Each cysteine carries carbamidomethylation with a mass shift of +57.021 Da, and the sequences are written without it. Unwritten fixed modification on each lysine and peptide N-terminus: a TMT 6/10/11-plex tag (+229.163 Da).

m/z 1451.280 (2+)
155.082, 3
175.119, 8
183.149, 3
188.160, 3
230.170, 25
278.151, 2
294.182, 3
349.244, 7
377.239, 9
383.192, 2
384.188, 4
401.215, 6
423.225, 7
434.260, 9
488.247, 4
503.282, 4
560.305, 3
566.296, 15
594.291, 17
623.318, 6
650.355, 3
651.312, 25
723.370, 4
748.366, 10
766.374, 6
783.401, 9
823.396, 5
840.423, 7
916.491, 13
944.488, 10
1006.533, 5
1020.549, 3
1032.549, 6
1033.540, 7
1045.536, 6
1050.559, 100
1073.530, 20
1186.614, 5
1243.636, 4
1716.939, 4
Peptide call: FGCGPPVEIGPILAVDPLGPPTSPER (0.99)
PTMs: only the fixed ones; Monoisotopic mass: 2900.5309 Da; Explained intensity: 92%; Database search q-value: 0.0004; Species: Mus musculus; Precursor neutral mass: 2900.545 Da
Interpreted peaks:
y10 1050.559
whole tag 230.170
b4 651.312
b8 1073.530
b3 594.291
a3 566.296
a7 916.491
b7 944.488
b5 748.366
b1 377.239
b2 434.260
y7 783.401
y1 175.119
y8 840.423
int(PPVE) 423.225
a1 349.244
y10-NH3 1033.540
a4 623.318
y7-NH3 766.374
y3 401.215
a8 1045.536
y10-H2O 1032.549
b9 1186.614
y8-NH3 823.396
b10 1243.636
y3-NH3 384.188
y4 488.247
int(GP) 155.082
int(PPV) 294.182
y20-NH3++ 1020.549
int(AVDP) 383.192

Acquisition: The sample material stems from Mus musculus. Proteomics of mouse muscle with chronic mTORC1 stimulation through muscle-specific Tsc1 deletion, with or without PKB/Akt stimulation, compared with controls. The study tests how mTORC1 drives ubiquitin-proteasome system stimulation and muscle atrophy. Proteolysis: trypsin. Measured on Q Exactive HF.